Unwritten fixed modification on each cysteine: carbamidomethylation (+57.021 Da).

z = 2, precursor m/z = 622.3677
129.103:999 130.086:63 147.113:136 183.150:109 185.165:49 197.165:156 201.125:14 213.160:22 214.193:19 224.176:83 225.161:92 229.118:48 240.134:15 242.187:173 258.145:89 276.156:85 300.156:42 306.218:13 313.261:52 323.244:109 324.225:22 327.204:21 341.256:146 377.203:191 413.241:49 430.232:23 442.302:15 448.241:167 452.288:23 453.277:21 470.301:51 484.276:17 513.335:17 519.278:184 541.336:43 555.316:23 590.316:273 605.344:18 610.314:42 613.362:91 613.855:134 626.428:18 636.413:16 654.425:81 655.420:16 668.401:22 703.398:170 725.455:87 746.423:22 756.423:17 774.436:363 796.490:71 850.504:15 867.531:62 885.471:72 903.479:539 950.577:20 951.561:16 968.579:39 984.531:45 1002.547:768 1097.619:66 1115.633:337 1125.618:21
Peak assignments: 147.113 = y1, 276.156 = y2, 377.203 = y3, 448.241 = y4, 519.278 = y5, 590.316 = y6, 703.398 = y7, 774.436 = y8, 903.479 = y9, 1002.547 = y10, 1115.633 = y11, 242.187 = b2, 341.256 = b3, 470.301 = b4, 541.336 = b5, 654.425 = b6, 725.455 = b7, 796.490 = b8, 867.531 = b9, 968.579 = b10, 1097.619 = b11, 129.103 = y1-H2O, 130.086 = y1-NH3, 258.145 = y2-H2O, 430.232 = y4-H2O, 756.423 = y8-H2O, 885.471 = y9-H2O, 984.531 = y10-H2O, 224.176 = b2-H2O, 225.161 = b2-NH3, 323.244 = b3-H2O, 324.225 = b3-NH3, 452.288 = b4-H2O, 636.413 = b6-H2O, 850.504 = b9-NH3, 950.577 = b10-H2O, 951.561 = b10-NH3, 214.193 = a2, 313.261 = a3, 442.302 = a4, 626.428 = a6, 613.362 = precursor-H2O++, 613.855 = precursor-NH3++, 185.165 = internal LV-CO, 201.125 = internal VE-CO, 213.160 = internal LV, 229.118 = internal VE, 300.156 = internal VEA, 327.204 = internal ALAA, 413.241 = internal LVEA
Best candidate: KLVEALAAATEK
Conf.: 99%
Mods: none
Molecular formula: C55H98N14O18
Monoisotopic mass: 1242.7184 Da
Share of listed intensity explained: 92%
Bond coverage: 11 of 11
Observed mass: 1242.721 Da
Residues the ladder does not order: none

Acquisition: Species: Homo sapiens. Fragmented using HCD.